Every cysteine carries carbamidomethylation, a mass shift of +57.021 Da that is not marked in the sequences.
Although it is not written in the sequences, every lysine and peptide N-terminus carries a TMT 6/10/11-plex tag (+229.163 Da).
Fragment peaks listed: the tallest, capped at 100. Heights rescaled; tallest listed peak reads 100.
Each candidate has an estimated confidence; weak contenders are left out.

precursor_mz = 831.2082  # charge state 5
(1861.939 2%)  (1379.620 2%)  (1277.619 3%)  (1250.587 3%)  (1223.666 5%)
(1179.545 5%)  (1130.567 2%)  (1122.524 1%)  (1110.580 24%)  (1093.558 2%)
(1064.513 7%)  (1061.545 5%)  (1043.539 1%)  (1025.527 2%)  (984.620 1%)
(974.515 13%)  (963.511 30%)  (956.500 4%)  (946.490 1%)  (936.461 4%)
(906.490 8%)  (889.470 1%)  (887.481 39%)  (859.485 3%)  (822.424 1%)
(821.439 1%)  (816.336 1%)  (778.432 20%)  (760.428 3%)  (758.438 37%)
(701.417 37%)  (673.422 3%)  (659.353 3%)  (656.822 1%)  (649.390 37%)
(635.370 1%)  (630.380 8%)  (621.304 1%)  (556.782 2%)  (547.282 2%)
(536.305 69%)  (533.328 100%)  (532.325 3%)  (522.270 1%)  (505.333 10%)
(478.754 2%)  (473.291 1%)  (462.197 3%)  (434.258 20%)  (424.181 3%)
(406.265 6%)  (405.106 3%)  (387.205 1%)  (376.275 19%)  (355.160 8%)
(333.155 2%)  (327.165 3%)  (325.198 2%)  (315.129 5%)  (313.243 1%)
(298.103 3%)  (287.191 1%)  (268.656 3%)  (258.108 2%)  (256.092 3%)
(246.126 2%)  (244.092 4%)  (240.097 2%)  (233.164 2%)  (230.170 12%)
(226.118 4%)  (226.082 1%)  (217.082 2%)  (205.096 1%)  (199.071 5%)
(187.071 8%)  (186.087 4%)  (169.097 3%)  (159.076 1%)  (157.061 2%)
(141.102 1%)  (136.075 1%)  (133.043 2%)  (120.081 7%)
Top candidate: GFVPAGESSSEAGGENYKDADECLLFGQEICK
ID confidence: confident
Alternatives: n/a
Mods: only the fixed ones; Formula: C171[13C]12H282N41[15N]3O61S2; Calculated mass: 4151.0072 Da; Mass error: -0.6 ppm; Share of listed intensity explained: 91%; Neutral mass: 4151.005 Da; Order not shown by the fragments: S10-E11, A12-L24
Interpreted peaks: 376.275: y1, 536.305: y2, 268.656: y2²⁺, 649.390: y3, 325.198: y3²⁺, 778.432: y4, 906.490: y5, 963.511: y6, 1110.580: y7, 1223.666: y8, 287.191: b1, 434.258: b2, 533.328: b3, 630.380: b4, 701.417: b5, 758.438: b6, 887.481: b7, 974.515: b8, 1061.545: b9, 1277.619: b11, 760.428: y4-H2O, 889.470: y5-NH3, 946.490: y6-NH3, 1093.558: y7-NH3, 547.282: y7-NH3²⁺, 956.500: b8-H2O, 1043.539: b9-H2O, 1130.567: b10-H2O, 406.265: a2, 505.333: a3, 673.422: a5, 859.485: a7, 141.102: int. PA-CO, 159.076: int. GE-CO, 169.097: int. PA, 186.087: int. GQ, 187.071: int. GE, 199.071: int. ES-H2O, 205.096: int. FG, 217.082: int. ES, 226.082: int. EN-H2O, 226.118: int. PAG, 240.097: int. QE-H2O, 244.092: int. EN, 258.108: int. QE, 315.129: int. GQE, 333.155: int. FGQ, 355.160: int. PAGE, 387.205: int. CLL, 405.106: int. DEC, 462.197: int. FGQE, 473.291: int. KD, 635.370: int. NYK, 659.353: int. KDAD, 120.081: imm(F), 133.043: imm(C(cam)), 136.075: imm(Y), 230.170: intact tag

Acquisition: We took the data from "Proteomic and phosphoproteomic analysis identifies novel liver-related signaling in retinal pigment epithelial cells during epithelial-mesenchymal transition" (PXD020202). In terms of species, the sample is from Homo sapiens. The sample: strain: hiPSC-derived retinal pigment epithelium (from IMR-90 fibroblast iPSCs); material: cells. Protease for the digest: trypsin. Data acquired on Q Exactive. Note that fragments of known charge are reported as if singly charged.